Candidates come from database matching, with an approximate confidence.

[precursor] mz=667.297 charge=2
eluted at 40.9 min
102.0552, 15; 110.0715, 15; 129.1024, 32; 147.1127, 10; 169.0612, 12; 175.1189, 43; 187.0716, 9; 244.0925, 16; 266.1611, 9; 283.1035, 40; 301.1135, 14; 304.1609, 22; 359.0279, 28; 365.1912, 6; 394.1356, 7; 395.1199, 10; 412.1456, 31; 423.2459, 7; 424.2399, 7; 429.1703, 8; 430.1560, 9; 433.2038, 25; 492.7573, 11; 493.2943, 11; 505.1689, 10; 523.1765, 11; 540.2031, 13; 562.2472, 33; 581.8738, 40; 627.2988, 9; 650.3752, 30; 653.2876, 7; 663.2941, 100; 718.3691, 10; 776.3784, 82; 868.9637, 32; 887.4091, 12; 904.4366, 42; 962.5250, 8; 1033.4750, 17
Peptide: EGNEQLTEEER, probability 99%
Chemical formula: C52H84N16O25
Explained intensity: 64%
Organism: Homo sapiens
Fragment assignments:
  102.0552 a1
  169.0612 b2-H2O
  175.1189 y1
  187.0716 b2
  244.0925 internal-NE
  283.1035 b3-H2O
  301.1135 b3
  304.1609 y2
  412.1456 b4-H2O
  429.1703 internal-GNEQ
  430.1560 b4
  433.2038 y3
  540.2031 b5-H2O
  562.2472 y4
  653.2876 b6-H2O
  663.2941 y5
  776.3784 y6
  887.4091 y7-NH3
  904.4366 y7
  1033.4750 y8

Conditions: Organisms in this study: Homo sapiens and Mus musculus. Digested with trypsin. The mass spectrometer was Q Exactive.